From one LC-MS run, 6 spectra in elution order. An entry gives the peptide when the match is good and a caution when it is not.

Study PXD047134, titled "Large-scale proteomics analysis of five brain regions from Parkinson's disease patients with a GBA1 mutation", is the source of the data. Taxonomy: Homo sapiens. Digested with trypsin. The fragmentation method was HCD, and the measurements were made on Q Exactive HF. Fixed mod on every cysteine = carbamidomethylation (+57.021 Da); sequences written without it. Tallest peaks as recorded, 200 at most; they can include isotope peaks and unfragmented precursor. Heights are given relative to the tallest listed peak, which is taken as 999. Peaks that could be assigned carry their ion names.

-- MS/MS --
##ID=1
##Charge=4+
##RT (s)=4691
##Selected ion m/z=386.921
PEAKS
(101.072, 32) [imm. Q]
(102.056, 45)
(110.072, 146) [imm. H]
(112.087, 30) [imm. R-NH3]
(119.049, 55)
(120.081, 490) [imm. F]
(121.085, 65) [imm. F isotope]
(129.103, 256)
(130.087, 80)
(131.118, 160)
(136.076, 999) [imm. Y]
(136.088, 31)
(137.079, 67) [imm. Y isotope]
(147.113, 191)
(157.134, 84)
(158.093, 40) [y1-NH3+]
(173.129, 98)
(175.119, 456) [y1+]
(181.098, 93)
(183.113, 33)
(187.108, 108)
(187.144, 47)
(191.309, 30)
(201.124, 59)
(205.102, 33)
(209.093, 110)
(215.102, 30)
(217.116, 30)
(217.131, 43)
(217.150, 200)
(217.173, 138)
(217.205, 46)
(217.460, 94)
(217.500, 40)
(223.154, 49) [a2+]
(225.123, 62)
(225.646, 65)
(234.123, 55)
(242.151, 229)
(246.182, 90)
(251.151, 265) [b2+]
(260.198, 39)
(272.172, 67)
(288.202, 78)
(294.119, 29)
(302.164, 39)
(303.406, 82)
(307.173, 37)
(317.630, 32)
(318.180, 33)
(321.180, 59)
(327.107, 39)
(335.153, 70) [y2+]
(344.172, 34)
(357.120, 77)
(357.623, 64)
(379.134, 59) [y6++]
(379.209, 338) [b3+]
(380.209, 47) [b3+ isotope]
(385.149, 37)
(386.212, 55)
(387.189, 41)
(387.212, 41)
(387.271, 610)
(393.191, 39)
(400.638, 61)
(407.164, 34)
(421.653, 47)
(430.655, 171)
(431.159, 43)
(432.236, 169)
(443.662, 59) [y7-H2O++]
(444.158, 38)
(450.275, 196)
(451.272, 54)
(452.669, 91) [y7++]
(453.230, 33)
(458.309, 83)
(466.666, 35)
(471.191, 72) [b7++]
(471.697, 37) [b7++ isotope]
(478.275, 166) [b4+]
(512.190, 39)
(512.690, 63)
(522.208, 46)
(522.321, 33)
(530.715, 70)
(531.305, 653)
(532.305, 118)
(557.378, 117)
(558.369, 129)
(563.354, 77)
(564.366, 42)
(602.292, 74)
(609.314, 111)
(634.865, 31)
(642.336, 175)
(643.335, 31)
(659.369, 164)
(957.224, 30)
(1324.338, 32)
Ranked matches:
1) LHQVYFDAPTCR with a calcium ion in place of two protons (+37.947 Da); the site is not settled, 90%
Protein: Synaptophysin (SYP, P08247) | Organism: Homo sapiens

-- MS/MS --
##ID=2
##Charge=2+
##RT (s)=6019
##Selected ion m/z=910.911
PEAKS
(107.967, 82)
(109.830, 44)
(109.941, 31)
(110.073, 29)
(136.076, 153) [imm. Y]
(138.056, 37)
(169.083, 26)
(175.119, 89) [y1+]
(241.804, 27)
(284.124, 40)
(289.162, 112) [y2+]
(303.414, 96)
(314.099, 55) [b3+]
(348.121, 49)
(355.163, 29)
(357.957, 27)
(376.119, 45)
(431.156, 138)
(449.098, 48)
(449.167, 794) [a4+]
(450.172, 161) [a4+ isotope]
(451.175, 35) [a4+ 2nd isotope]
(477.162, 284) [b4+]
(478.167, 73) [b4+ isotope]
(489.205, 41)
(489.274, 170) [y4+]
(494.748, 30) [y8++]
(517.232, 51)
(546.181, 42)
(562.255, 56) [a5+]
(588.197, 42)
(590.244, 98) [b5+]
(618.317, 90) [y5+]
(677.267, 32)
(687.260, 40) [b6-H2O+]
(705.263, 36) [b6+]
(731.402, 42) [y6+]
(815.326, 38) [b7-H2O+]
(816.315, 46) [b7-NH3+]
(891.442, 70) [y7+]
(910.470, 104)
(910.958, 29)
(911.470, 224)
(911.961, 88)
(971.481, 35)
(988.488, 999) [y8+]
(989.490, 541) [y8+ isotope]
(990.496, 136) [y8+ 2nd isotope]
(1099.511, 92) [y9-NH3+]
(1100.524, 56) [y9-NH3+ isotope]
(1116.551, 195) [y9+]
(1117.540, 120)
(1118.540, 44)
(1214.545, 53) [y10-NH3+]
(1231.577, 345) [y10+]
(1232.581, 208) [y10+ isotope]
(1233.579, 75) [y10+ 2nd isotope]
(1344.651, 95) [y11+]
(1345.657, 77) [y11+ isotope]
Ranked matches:
1) TD(-18.01)DYLDQPCLETVNR, 35%
2) TDD(-18.01)YLDQPCLETVNR, 35%
3) T(-18.01)DDYLDQPCLETVNR, 15%
Protein: Rab GDP dissociation inhibitor alpha (GDI1, P31150) | Organism: Homo sapiens

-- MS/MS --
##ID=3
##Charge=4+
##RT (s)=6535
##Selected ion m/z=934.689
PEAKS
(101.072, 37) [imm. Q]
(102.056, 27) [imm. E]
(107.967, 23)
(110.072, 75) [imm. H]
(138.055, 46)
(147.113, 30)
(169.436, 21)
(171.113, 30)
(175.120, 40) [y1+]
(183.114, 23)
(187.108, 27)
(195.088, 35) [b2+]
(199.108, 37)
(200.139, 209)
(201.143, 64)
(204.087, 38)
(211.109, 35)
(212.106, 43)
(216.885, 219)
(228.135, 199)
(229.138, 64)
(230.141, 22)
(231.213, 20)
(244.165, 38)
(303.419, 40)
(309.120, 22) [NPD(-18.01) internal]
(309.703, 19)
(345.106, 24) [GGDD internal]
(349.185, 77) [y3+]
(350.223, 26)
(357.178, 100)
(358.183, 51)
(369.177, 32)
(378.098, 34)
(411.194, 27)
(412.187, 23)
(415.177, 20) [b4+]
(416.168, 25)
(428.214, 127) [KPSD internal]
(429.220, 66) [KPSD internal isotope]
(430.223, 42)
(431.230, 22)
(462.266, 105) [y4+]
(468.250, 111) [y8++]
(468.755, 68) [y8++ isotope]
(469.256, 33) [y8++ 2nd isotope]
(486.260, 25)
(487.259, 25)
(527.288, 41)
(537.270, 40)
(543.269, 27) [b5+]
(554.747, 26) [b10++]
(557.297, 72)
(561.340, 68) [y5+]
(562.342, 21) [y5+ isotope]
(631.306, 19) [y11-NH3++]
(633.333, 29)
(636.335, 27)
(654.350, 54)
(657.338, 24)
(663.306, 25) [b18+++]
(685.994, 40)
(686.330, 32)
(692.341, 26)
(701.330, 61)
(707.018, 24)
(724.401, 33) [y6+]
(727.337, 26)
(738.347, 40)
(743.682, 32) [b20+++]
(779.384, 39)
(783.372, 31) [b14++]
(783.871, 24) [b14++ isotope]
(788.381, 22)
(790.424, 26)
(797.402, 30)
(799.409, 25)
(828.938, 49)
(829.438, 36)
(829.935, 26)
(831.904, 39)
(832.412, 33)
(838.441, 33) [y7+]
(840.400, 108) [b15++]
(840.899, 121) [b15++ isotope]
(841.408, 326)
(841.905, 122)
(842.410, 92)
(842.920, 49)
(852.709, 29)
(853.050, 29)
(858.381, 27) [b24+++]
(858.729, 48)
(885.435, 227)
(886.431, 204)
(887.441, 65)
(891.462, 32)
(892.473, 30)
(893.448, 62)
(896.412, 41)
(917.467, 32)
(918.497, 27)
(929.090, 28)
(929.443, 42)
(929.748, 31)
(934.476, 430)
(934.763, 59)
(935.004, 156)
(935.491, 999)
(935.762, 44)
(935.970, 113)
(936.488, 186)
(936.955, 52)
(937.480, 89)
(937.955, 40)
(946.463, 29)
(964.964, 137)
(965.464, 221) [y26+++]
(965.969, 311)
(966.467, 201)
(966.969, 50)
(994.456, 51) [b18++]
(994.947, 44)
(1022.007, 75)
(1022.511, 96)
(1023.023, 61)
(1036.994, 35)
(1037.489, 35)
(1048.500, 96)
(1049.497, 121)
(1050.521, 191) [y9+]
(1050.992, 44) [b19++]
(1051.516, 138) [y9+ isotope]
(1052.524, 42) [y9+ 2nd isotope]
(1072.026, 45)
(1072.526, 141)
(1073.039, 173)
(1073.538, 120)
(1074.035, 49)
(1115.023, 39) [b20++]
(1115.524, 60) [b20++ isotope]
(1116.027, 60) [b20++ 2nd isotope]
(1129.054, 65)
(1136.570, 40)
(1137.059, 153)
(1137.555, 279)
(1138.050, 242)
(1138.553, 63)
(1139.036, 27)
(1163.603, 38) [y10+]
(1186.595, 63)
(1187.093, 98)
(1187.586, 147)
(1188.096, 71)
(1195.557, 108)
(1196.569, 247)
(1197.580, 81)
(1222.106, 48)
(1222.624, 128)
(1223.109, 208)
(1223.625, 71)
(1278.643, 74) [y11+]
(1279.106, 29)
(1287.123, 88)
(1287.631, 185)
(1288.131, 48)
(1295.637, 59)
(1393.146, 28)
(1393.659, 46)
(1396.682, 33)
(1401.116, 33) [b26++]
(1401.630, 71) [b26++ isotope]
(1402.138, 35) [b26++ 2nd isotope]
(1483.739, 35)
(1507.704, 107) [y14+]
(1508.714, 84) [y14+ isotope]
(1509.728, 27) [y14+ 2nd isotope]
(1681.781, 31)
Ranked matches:
1) HGGYKPSDEHKTDLNPD(-18.01)NLQGGDDLDPNYVLSSR, 80%
2) something unlisted, 20%

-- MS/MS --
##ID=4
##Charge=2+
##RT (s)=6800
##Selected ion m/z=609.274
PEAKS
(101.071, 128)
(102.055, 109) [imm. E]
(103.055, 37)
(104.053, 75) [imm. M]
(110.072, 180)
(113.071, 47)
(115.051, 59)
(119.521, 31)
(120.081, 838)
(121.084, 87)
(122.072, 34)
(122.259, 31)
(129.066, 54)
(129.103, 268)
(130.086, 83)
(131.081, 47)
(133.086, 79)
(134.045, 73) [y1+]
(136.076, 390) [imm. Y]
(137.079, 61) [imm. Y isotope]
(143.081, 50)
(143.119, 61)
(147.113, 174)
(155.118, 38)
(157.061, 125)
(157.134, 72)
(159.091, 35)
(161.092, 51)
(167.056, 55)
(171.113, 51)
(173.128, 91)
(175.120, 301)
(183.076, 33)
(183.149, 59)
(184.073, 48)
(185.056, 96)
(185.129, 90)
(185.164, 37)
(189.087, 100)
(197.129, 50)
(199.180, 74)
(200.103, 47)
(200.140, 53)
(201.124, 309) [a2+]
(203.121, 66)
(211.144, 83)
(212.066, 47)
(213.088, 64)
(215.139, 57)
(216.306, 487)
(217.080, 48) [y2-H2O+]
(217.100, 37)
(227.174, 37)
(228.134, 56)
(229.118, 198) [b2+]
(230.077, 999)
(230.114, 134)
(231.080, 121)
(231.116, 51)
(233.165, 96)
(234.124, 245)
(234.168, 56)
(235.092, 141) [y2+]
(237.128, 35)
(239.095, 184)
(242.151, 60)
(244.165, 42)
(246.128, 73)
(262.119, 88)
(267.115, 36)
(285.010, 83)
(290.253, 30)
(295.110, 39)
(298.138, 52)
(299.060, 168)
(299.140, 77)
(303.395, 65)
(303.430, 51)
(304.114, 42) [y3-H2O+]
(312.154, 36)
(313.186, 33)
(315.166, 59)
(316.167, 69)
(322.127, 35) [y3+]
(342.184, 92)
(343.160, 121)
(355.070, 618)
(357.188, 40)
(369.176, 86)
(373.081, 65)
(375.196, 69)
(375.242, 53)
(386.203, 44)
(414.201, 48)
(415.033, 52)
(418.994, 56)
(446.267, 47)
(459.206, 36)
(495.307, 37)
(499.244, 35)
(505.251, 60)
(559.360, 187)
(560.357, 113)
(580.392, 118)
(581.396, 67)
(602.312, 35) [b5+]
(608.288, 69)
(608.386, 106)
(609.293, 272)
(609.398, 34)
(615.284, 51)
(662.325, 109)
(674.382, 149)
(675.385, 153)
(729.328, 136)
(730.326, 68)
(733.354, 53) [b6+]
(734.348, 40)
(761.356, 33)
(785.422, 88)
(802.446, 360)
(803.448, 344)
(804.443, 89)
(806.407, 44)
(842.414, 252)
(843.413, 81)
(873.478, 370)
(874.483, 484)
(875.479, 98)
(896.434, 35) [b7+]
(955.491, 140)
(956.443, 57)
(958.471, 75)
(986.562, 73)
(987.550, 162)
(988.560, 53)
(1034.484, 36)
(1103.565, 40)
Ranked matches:
1) VEYPIMYSTD, 55%
2) something unlisted, 45%

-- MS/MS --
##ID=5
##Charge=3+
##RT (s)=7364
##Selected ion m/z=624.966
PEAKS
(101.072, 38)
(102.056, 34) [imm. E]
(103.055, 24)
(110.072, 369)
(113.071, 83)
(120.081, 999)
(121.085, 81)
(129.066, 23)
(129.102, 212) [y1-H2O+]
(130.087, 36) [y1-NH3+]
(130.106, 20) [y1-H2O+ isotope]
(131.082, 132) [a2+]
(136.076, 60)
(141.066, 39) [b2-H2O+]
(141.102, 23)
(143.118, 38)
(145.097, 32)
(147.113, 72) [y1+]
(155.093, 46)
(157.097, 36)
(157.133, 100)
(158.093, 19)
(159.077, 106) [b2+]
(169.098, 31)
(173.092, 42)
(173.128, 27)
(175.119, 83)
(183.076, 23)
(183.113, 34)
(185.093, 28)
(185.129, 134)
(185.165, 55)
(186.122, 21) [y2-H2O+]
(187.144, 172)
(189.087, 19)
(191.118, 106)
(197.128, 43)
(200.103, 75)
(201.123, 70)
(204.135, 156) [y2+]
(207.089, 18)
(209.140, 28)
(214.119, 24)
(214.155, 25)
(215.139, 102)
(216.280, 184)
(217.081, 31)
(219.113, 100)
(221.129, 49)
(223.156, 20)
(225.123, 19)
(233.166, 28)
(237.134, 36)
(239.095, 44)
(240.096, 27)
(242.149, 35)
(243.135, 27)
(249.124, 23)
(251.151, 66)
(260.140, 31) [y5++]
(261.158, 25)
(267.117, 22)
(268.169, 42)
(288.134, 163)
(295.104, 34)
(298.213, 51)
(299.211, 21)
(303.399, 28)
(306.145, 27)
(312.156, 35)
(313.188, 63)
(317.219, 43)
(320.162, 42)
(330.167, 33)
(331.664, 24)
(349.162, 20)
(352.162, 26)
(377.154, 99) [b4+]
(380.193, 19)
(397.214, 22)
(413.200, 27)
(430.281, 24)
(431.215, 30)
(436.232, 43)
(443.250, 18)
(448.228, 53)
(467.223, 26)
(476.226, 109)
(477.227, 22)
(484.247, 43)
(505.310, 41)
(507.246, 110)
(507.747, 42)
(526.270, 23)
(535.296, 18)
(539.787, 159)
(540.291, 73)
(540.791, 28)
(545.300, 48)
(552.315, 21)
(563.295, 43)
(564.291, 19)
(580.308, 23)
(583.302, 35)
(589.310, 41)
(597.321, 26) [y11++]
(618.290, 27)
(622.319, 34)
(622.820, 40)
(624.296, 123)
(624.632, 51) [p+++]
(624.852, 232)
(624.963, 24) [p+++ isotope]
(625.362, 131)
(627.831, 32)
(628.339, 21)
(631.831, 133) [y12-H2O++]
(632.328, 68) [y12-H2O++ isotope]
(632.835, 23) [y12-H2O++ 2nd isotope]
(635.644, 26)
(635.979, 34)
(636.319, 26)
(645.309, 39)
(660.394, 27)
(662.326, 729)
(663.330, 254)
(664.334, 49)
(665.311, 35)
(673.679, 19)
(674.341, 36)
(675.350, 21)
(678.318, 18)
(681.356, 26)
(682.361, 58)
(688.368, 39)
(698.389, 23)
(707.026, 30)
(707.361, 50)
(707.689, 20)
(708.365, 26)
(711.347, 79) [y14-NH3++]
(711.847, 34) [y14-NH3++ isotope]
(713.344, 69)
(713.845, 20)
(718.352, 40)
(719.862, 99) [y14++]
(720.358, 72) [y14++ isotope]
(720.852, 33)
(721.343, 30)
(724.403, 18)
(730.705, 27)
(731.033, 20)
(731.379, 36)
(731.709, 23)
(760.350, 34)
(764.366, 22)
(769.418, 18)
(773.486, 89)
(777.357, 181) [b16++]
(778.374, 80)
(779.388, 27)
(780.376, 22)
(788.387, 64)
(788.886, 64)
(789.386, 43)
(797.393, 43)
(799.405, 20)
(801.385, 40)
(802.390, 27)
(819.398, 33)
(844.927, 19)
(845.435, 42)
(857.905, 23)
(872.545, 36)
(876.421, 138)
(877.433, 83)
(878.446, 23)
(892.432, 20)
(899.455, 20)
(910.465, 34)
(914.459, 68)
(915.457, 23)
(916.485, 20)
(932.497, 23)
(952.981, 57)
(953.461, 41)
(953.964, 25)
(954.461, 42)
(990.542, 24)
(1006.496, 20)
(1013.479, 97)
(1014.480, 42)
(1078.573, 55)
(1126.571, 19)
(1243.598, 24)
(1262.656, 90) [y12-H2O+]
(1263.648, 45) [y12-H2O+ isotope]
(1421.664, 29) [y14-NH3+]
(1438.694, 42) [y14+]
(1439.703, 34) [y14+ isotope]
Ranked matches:
1) ASM(+15.99)AGASSSKESSRISDGK at M+1, 45%
2) something unlisted, 55%

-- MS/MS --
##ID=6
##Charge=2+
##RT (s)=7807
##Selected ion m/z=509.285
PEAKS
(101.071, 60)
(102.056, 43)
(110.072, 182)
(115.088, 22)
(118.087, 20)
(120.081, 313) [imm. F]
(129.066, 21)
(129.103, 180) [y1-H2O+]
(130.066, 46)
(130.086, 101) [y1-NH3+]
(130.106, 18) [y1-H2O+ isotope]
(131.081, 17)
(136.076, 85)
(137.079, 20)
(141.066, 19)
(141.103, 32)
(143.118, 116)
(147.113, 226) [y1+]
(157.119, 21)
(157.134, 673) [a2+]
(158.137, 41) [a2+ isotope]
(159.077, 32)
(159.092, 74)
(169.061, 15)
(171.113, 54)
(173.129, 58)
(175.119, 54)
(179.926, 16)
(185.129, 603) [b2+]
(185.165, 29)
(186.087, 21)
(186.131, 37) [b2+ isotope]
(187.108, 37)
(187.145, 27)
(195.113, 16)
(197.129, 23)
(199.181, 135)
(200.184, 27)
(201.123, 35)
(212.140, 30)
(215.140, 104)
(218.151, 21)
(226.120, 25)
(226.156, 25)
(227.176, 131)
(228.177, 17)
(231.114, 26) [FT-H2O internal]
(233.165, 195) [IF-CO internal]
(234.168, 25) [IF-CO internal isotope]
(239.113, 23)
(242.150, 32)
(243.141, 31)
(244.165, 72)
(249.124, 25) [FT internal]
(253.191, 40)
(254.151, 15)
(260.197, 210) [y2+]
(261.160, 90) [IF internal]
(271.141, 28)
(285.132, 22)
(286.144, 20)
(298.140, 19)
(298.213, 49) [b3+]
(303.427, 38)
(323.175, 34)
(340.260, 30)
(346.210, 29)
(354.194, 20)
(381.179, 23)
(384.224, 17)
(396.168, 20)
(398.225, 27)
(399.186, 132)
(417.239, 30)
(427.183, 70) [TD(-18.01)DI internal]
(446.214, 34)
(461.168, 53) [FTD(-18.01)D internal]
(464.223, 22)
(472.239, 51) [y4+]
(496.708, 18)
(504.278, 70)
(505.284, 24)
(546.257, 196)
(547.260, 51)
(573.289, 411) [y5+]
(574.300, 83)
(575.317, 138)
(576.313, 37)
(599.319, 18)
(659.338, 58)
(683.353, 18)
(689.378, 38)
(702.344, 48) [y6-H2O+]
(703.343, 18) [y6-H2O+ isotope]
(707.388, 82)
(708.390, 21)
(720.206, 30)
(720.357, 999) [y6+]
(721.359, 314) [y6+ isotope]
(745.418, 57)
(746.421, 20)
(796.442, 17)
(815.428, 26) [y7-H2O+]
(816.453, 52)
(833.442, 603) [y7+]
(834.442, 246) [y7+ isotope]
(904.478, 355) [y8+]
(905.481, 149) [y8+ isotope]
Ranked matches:
1) LAIFTD(-18.01)DIK, 45%
2) LAIFTDD(-18.01)IK, 45%
Protein: Syntaxin-1B (STX1B, P61266) | Organism: Homo sapiens